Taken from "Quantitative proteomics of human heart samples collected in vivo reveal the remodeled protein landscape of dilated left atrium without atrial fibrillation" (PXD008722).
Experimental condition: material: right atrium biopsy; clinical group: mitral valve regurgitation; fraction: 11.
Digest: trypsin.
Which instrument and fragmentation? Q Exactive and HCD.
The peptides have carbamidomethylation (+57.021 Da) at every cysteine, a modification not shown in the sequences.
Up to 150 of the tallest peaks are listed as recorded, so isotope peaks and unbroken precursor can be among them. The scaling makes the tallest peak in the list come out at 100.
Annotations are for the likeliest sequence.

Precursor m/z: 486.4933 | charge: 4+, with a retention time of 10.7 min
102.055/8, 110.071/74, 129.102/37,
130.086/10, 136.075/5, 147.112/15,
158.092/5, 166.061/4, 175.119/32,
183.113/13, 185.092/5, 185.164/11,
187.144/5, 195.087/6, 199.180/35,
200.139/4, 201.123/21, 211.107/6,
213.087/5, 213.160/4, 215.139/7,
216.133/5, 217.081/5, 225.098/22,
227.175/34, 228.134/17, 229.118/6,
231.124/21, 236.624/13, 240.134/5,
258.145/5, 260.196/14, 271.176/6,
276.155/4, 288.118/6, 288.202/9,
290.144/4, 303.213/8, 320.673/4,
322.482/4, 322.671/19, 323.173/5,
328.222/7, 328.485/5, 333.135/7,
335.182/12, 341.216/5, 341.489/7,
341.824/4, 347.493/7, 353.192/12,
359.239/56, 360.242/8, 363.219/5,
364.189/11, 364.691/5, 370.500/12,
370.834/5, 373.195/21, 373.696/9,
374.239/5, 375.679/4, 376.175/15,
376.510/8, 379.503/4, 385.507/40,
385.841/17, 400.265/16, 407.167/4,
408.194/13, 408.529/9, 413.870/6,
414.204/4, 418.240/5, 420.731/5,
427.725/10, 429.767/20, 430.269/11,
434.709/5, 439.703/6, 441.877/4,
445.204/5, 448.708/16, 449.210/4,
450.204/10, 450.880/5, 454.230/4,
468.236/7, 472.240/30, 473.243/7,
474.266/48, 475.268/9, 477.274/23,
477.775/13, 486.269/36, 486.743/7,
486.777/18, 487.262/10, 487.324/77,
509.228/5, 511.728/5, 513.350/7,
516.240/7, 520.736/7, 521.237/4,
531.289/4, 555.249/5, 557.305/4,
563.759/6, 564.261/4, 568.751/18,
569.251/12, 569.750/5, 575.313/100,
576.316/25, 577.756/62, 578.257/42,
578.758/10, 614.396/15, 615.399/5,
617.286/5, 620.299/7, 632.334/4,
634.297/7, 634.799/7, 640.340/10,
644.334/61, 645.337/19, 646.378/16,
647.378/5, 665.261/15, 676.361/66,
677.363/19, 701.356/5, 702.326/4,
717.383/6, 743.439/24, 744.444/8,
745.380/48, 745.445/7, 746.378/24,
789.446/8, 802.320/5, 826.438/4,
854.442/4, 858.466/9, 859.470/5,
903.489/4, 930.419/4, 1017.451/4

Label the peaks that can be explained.
y1 at 175.119 | y2 at 288.202 | y3 at 359.239 | y4 at 474.266 | y5 at 575.313 | y6 at 676.361 | y7 at 789.446 | y8 at 903.489 | b2 at 225.098 | b3 at 353.192 | b6 at 702.326 | b8^2+ at 448.708 | b9^3+ at 328.485 | b10^2+ at 520.736 | b10^3+ at 347.493 | b11^2+ at 577.756 | b11^3+ at 385.507 | b12^2+ at 634.297 | y1-NH3 at 158.092 | y2-NH3 at 271.176 | y5-H2O at 557.305 | b3-H2O at 335.182 | b4-H2O at 472.240 | b4-H2O^2+ at 236.624 | b8-H2O^2+ at 439.703 | b10-H2O^2+ at 511.728 | b11-H2O^2+ at 568.751 | int(PD-CO) at 185.092 | int(LT-CO) at 187.144 | int(GH) at 195.087 | int(NL-CO) at 200.139 | int(PD) at 213.087 | int(LT) at 215.139 | int(SK) at 216.133 | int(TD) at 217.081 | int(NL) at 228.134 | int(TDA) at 288.118 | int(HPDG) at 407.167 | imm H at 110.071 | y3 iso1 at 360.242 | b11^3+ iso1 at 385.841 | b8^2+ iso1 at 449.210 | b4-H2O iso1 at 473.243 | y4 iso1 at 475.268 | b10^2+ iso1 at 521.237 | b11-H2O^2+ iso1 at 569.251 | b11-H2O^2+ iso2 at 569.750 | y5 iso1 at 576.316 | b11^2+ iso1 at 578.257 | b11^2+ iso2 at 578.758 | b12^2+ iso1 at 634.799 | y6 iso1 at 677.363

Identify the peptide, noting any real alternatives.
{"HSKHPDGHSGNLTTDALR": 0.99}

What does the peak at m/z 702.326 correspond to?
m/z 702.326 is b6: the first 6 residues (HSKHPD), charge 1+.

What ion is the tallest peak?
Peak at m/z 575.313, assigned y5: the last 5 residues (TDALR), charge 1+.

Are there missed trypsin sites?
1, C-terminal to K3.